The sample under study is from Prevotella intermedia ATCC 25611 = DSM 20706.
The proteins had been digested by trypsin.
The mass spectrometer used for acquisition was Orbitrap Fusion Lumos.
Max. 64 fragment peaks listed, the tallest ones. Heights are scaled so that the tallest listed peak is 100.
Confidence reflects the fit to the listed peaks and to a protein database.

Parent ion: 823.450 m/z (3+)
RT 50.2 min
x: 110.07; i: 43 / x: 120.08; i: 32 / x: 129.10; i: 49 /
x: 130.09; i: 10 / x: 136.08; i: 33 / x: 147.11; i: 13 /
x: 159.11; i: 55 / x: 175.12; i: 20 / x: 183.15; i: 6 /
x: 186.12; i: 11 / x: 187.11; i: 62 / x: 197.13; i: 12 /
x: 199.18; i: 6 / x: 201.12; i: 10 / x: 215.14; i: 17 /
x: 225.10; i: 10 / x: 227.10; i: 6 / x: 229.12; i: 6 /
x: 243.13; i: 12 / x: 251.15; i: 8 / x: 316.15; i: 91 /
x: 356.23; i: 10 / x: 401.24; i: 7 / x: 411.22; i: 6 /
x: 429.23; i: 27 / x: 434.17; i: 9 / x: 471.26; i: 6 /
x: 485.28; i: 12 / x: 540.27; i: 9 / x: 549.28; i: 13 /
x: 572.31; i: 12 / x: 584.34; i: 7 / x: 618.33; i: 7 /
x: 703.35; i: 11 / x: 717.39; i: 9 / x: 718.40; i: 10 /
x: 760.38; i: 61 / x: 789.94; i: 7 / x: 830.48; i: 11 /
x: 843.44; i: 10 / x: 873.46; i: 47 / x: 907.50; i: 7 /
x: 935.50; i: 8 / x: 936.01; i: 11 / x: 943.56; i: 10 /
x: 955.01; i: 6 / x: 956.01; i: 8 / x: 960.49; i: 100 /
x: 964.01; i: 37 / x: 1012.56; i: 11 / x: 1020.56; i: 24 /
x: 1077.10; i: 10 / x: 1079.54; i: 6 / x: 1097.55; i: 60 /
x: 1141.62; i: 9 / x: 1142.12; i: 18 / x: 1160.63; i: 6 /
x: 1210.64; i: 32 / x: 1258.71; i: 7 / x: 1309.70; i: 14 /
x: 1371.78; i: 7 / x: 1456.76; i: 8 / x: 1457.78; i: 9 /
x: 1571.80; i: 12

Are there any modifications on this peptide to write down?
No, none to report.

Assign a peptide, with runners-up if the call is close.
* SVEILGGKIDFVLHSIGMSPNVR | high

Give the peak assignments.
- 110.07: imm. H
- 120.08: imm. F
- 159.11: a2
- 175.12: y1
- 186.12: int. GK
- 187.11: b2
- 201.12: int. SI
- 215.14: int. EI-28
- 225.10: int. HS
- 229.12: int. VE
- 243.13: int. EI
- 251.15: int. LH
- 316.15: b3
- 356.23: int. LGGK
- 401.24: a4
- 411.22: b4-18
- 429.23: b4
- 485.28: y4
- 540.27: y10-18^2+
- 549.28: y10^2+
- 572.31: y5
- 703.35: y6
- 718.40: y20^3+
- 760.38: y7
- 873.46: y8
- 935.50: y17^2+
- 936.01: y17^2+ 13C
- 955.01: y18-18^2+
- 960.49: y9
- 964.01: y18^2+
- 1012.56: b10
- 1020.56: y19^2+
- 1077.10: y20^2+
- 1079.54: y10-18
- 1097.55: y10
- 1141.62: y21^2+
- 1142.12: y21^2+ 13C
- 1210.64: y11
- 1258.71: b12
- 1309.70: y12
- 1371.78: b13
- 1571.80: y14